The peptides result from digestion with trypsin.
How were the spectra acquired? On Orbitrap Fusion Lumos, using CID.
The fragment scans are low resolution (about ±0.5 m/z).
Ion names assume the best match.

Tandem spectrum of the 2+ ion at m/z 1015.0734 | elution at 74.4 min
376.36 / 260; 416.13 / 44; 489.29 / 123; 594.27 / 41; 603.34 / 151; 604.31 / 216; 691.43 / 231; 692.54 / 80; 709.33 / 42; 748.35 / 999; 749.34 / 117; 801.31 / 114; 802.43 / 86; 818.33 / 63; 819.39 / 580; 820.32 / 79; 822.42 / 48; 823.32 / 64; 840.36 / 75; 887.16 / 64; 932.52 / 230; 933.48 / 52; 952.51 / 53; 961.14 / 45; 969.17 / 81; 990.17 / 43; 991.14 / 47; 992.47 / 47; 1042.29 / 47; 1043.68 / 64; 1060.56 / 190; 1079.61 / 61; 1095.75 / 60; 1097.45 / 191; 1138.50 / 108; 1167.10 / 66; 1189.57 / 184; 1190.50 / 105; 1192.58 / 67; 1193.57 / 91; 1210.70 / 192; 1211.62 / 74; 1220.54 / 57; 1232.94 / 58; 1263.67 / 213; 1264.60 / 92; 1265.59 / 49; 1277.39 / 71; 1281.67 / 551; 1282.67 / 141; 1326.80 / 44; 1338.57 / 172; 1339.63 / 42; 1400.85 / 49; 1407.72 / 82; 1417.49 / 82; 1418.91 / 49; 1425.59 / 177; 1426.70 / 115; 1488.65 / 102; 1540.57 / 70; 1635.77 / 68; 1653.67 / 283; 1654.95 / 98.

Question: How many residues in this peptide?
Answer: It has 17 residues.

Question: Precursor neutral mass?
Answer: 2028.132 Da, from (m/z − 1.00728) × 2.

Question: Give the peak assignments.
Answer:
376.36 → y1
489.29 → y2
604.31 → y3
691.43 → y4
748.35 → y5
819.39 → y6
932.52 → y7
1060.56 → y8
1189.57 → y9
1488.65 → y12
840.36 → b8
1097.45 → b10
1210.70 → b11
1281.67 → b12
1338.57 → b13
1425.59 → b14
1540.57 → b15
1653.67 → b16
594.27 → b6-18
822.42 → b8-18
823.32 → b8-17
952.51 → b9-17
1079.61 → b10-18
1192.58 → b11-18
1193.57 → b11-17
1263.67 → b12-18
1407.72 → b14-18
1635.77 → b16-18
801.31 → y13(2+) or y6-18
692.54 → y4+i
749.34 → y5+i
820.32 → y6+i
933.48 → y7+i
1190.50 → y9+i
1211.62 → b11+i
1282.67 → b12+i
1339.63 → b13+i
1426.70 → b14+i

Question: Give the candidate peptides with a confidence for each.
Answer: VNLTLADLEQLAGSDLK[+229.1629]
P(correct): 99%

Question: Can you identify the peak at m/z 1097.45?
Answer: That peak, m/z 1097.45, is b10: the first 10 residues (VNLTLADLEQ), charge 1+.